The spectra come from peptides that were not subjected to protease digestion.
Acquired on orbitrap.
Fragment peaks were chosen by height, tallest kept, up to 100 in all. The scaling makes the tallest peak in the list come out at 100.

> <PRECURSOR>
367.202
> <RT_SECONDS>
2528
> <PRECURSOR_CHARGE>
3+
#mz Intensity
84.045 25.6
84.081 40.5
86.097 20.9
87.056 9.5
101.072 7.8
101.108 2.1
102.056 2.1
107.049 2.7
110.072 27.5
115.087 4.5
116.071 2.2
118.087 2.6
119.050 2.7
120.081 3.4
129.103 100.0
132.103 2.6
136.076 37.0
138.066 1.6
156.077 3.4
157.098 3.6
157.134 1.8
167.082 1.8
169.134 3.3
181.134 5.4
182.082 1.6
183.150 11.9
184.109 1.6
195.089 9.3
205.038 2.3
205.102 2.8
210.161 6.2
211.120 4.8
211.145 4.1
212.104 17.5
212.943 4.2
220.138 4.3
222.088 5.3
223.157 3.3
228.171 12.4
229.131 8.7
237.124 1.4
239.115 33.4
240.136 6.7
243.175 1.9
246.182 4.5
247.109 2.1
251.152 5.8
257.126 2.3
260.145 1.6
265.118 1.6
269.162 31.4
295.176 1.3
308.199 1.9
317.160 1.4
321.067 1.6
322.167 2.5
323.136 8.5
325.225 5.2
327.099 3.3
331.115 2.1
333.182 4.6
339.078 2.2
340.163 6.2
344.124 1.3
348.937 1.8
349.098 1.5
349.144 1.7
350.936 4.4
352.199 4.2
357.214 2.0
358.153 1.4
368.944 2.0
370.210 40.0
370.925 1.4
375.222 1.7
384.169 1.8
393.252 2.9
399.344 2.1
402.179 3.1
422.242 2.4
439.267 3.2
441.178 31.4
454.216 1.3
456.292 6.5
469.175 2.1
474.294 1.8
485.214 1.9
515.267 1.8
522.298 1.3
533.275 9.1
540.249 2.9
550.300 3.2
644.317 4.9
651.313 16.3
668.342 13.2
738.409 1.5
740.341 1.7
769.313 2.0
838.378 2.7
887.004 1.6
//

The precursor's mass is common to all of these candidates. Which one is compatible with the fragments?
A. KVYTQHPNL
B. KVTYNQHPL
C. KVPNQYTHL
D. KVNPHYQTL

Candidate C.

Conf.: secure
Peak labels: y1 +L (132.103), y2 +H (269.162), y3 +T (370.210), y4 +Y (533.275), b2 +KV (228.171), b3 +P (325.225), b4 +N (439.267), b4++ (220.138), y2-H2O (251.152), y3-H2O (352.199), y4-H2O (515.267), y5-H2O++ (322.167), b2-H2O (210.161), b2-NH3 (211.145), b3-NH3 (308.199), b4-NH3 (422.242), b5-NH3 (550.300), a1 (101.108), internal PNQ (340.163), internal YTH-H2O (384.169), internal YTH (402.179), imm Q-NH3 (84.045), imm K-NH3 (84.081), imm L/I (86.097), imm N (87.056), imm Q (101.072), imm H (110.072), imm Y (136.076)